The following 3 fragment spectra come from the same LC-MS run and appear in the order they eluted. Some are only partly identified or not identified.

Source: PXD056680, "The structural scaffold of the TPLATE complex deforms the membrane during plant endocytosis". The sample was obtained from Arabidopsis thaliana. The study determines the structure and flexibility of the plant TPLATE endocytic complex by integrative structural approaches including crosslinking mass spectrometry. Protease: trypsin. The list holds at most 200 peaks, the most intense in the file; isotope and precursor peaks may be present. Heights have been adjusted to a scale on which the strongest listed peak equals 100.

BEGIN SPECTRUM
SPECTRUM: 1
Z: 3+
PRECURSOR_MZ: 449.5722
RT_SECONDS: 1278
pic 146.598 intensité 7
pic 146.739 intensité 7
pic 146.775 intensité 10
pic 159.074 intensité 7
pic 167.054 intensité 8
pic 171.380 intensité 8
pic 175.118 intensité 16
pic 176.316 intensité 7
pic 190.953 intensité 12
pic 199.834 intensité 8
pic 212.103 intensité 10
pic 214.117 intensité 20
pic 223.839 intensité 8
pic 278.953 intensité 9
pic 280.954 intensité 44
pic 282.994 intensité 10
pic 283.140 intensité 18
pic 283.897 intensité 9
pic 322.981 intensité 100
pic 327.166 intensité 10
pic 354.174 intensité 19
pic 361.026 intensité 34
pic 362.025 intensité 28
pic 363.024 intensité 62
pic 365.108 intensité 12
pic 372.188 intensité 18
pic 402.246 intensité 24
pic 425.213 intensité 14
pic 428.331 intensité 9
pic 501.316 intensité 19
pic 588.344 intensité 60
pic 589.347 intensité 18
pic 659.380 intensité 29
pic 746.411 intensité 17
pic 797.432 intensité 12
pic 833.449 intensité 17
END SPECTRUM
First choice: AAAASAASSASVQVR - 99%
Precursor error: -0.2 ppm
Explained intensity: 38%
Order taken from the database: A4-S5, Q13-V14
Peak labels:
175.118,y1+
214.117,b3+
354.174,b5-H2O+
372.188,b5+
402.246,y3+
425.213,b6-H2O+
501.316,y4+
588.344,y5+
589.347,y5+ M+1
659.380,y6+
746.411,y7+
833.449,y8+

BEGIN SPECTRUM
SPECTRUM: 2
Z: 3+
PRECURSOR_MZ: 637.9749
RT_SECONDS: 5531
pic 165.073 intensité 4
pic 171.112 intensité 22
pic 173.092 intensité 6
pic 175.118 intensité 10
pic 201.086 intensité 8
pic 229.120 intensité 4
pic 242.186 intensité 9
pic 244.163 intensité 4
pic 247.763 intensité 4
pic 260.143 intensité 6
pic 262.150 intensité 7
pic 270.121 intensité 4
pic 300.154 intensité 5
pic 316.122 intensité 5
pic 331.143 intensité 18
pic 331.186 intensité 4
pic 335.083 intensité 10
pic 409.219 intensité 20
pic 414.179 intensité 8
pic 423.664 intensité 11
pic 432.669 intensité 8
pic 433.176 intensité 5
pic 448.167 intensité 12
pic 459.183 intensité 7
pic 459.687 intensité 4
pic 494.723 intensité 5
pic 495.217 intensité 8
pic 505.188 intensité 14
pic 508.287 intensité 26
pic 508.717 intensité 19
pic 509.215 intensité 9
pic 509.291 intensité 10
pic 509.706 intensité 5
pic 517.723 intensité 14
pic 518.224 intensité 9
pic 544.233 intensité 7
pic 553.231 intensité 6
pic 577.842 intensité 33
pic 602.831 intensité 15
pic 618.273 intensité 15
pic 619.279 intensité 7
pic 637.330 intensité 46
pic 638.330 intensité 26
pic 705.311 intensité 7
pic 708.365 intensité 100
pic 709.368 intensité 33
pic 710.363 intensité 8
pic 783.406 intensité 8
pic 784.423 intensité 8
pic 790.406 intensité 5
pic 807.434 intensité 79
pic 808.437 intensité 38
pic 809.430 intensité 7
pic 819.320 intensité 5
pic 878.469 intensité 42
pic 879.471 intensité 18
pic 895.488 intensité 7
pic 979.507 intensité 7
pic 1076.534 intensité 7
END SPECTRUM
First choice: no peptide assigned

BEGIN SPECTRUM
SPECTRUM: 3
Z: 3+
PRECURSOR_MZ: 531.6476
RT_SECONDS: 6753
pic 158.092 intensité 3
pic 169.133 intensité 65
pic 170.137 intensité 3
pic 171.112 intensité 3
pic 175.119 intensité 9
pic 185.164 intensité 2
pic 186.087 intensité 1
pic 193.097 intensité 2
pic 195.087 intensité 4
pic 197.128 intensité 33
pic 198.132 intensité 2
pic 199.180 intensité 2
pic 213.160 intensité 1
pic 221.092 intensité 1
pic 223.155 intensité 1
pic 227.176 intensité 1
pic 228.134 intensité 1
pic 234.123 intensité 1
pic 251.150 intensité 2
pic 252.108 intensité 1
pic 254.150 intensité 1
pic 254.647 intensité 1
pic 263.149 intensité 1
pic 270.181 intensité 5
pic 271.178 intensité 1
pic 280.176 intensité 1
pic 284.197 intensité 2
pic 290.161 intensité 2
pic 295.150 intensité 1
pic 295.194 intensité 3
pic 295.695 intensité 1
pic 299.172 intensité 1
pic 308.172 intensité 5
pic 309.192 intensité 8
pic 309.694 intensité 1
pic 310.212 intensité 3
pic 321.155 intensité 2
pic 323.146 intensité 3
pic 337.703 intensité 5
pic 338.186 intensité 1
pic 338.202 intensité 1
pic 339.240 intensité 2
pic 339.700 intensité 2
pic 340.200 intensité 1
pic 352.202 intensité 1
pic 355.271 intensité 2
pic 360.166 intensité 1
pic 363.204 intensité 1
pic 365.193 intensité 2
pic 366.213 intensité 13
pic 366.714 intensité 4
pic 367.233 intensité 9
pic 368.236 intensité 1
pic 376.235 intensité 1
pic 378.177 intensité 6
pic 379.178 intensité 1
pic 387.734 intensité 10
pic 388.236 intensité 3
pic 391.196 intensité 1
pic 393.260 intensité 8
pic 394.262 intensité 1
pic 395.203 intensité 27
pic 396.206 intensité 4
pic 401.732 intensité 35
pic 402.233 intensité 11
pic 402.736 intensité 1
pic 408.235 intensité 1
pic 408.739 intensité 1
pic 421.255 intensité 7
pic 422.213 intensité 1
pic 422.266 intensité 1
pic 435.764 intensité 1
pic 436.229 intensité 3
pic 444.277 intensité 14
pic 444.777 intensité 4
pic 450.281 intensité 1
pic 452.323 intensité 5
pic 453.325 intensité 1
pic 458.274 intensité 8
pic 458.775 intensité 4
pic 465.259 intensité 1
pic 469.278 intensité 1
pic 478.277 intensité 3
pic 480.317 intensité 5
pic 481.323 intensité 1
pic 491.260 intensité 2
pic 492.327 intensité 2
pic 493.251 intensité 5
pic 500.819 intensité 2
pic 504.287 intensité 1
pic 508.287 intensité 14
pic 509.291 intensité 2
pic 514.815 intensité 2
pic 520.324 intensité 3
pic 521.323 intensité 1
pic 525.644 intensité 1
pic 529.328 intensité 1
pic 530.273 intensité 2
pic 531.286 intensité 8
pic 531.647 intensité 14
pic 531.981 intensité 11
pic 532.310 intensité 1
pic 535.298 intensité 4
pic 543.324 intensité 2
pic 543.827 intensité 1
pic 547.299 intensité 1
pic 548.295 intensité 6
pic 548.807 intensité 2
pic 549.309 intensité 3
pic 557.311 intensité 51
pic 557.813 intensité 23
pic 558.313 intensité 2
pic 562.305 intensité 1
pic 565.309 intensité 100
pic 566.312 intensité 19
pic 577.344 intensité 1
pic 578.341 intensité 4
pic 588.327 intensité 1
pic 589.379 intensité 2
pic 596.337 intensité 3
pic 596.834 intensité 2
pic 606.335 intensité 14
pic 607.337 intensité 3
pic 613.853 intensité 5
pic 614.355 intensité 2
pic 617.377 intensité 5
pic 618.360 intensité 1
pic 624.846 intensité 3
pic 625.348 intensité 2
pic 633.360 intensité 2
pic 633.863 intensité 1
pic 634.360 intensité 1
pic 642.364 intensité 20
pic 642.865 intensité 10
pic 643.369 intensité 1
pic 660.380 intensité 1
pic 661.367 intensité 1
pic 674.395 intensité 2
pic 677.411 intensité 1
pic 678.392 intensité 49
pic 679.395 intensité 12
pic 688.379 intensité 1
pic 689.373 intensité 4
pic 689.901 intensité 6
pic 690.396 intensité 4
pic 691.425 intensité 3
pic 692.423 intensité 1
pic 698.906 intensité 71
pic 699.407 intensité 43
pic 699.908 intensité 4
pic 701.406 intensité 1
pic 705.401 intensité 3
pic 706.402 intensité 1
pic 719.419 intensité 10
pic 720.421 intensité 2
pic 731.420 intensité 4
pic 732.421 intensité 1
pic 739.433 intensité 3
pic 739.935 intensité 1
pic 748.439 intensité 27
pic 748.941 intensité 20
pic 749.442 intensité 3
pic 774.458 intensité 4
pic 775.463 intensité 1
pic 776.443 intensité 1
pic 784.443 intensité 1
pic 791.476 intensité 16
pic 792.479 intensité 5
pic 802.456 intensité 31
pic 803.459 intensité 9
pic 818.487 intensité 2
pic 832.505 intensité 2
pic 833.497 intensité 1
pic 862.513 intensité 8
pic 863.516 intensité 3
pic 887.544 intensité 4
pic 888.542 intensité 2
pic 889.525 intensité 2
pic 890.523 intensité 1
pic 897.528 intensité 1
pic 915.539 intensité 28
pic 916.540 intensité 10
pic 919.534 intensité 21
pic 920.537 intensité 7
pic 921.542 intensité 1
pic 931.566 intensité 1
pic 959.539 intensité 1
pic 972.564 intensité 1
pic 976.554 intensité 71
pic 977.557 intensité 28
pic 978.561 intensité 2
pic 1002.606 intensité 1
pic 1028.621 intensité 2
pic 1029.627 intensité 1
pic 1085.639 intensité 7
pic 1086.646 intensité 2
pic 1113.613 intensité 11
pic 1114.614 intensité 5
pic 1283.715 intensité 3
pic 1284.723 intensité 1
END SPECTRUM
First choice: PVIGLHGGALLGIGYR - 99%
Precursor error: +0.7 ppm
Explained intensity: 85%
Order taken from the database: none
Peak labels:
158.092,y1-NH3+
169.133,a2+
170.137,a2+ M+1
171.112,internal IG
175.119,y1+
185.164,internal VI-CO
186.087,internal GGA
193.097,internal GY-CO
195.087,internal HG
197.128,b2+
198.132,b2+ M+1
199.180,internal LL-CO
213.160,internal VI
221.092,internal GY
223.155,internal LH-CO
227.176,internal LL
228.134,internal GIG
251.150,internal LH
252.108,internal HGG
254.647,y4++
270.181,internal VIG
284.197,internal IGL
299.172,internal GGAL
308.172,internal GLH
309.192,b6++
309.694,b6++ M+1
310.212,b3+
321.155,y2-NH3+
323.146,internal HGGA
337.703,b7++
338.186,y2+
338.202,b7++ M+1
339.240,a4+
339.700,y6++
340.200,y6++ M+1
365.193,internal GLHG
366.213,b8++
366.714,b8++ M+1
367.233,b4+
368.236,b4+ M+1
378.177,y3-NH3+
379.178,y3-NH3+ M+1
391.196,internal GIGY
395.203,y3+
396.206,y3+ M+1
401.732,b9++
402.233,b9++ M+1
402.736,b9++ M+2
421.255,internal IGLH
452.323,a5+
453.325,a5+ M+1
458.274,b10++
458.775,b10++ M+1
480.317,b5+
481.323,b5+ M+1
491.260,y4-NH3+
508.287,y4+
509.291,y4+ M+1
514.815,b11++
525.644,precursor-H2O+++
531.647,precursor+++
531.981,precursor+++ M+1
543.324,b12++
543.827,b12++ M+1
557.311,y11++
557.813,y11++ M+1
558.313,y11++ M+2
565.309,y5+
566.312,y5+ M+1
589.379,a6+
613.853,y12++
614.355,y12++ M+1
617.377,b6+
642.364,y13++
642.865,y13++ M+1
643.369,y13++ M+2
661.367,y6-NH3+
674.395,b7+
678.392,y6+
679.395,y6+ M+1
698.906,y14++
699.407,y14++ M+1
699.908,y14++ M+2
731.420,b8+
732.421,b8+ M+1
748.439,y15++
748.941,y15++ M+1
749.442,y15++ M+2
774.458,a9+
775.463,a9+ M+1
784.443,b9-H2O+
791.476,y7+
792.479,y7+ M+1
802.456,b9+
803.459,b9+ M+1
862.513,y8+
863.516,y8+ M+1
887.544,a10+
888.542,a10+ M+1
897.528,b10-H2O+
915.539,b10+
916.540,b10+ M+1
919.534,y9+
920.537,y9+ M+1
921.542,y9+ M+2
976.554,y10+
977.557,y10+ M+1
978.561,y10+ M+2
1028.621,b11+
1029.627,b11+ M+1
1085.639,b12+
1086.646,b12+ M+1
1113.613,y11+
1114.614,y11+ M+1
1283.715,y13+
1284.723,y13+ M+1